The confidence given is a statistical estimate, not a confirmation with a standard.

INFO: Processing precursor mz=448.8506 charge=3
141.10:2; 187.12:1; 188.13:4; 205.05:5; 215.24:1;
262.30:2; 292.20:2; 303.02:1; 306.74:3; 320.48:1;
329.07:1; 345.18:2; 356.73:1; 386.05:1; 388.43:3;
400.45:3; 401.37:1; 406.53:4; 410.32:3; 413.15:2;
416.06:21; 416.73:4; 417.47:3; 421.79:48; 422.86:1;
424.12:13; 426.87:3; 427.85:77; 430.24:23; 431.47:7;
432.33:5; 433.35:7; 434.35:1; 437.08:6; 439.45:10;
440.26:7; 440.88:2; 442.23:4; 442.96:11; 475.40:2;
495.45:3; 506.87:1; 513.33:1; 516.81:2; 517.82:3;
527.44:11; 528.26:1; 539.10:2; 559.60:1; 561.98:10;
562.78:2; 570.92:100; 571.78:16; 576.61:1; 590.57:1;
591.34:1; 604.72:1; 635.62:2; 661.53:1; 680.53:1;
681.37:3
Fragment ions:
m/z 205.05: b(2)
m/z 306.74: y(5)^2
m/z 388.43: y(6)^2
m/z 430.24: y(10)^3
m/z 442.96: precursor-H2O^3
m/z 475.40: y(4)
m/z 527.44: y(8)^2
m/z 561.98: y(9)-H2O^2
m/z 570.92: y(9)^2
Peptide: GM[+15.9949]SMM[+15.9949]YHAQEK
Probability: 0.60
Runners-up: GM[+15.9949]SM[+15.9949]MYHAQEK [0.30]
Neutral mass: 1343.530 Da

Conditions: The study's record names Bathymodiolus thermophilus and Bathymodiolus azoricus. Sample conditions: material: gill tissue. Digestion enzyme: trypsin. Fragment tolerance: 0.5 m/z.